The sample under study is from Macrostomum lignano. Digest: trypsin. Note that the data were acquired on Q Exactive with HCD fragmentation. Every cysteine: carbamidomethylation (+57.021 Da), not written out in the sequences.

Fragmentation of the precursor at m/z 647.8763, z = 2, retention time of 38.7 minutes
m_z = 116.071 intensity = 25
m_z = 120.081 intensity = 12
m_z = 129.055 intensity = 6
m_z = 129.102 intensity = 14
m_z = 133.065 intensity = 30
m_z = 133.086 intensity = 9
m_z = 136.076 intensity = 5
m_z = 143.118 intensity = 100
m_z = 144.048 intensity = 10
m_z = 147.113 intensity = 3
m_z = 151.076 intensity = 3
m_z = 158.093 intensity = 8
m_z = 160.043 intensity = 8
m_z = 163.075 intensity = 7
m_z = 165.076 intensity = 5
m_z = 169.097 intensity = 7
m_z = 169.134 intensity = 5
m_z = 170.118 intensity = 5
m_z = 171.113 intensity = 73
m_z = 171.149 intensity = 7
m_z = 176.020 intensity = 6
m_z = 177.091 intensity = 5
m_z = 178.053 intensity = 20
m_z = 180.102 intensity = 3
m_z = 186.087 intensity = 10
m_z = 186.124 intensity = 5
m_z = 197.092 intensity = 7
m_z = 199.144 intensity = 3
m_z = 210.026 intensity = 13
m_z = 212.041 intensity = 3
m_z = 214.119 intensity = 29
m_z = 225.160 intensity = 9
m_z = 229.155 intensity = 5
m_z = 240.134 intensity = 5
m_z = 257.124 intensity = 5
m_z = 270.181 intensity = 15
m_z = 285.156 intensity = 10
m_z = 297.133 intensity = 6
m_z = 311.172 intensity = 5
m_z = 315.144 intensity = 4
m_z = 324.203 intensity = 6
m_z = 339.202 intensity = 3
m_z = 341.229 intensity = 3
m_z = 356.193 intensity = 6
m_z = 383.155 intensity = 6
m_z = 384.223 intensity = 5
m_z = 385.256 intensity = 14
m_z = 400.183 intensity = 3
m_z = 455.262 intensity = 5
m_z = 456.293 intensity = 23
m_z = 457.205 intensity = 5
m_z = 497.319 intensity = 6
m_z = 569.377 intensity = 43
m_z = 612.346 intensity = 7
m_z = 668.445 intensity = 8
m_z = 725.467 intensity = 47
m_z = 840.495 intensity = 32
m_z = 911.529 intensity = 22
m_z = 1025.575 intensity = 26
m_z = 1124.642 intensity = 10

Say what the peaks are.
y1 = 116.071, a2 = 143.118, NA-CO internal = 158.093, b2 = 171.113, VV-CO internal = 171.149, NA internal = 186.087, VN-CO internal = 186.124, VV internal = 199.144, VN internal = 214.119, y2 = 229.155, b3 = 270.181, VNA internal = 285.156, LAR internal = 341.229, b4 = 384.223, y3 = 385.256, VNAD internal = 400.183, b5 = 455.262, y4 = 456.293, y5 = 569.377, y6 = 668.445, y7 = 725.467, y8 = 840.495, y9 = 911.529, y10 = 1025.575, y11 = 1124.642

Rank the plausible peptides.
* AVVNADGVLARLP	near certain, 99%

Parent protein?
SCP domain-containing protein (A0A1I8GSB3), residues 367 to 379; it is shared, with other genes numbering 1.

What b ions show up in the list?
b2, b3, b4 and b5.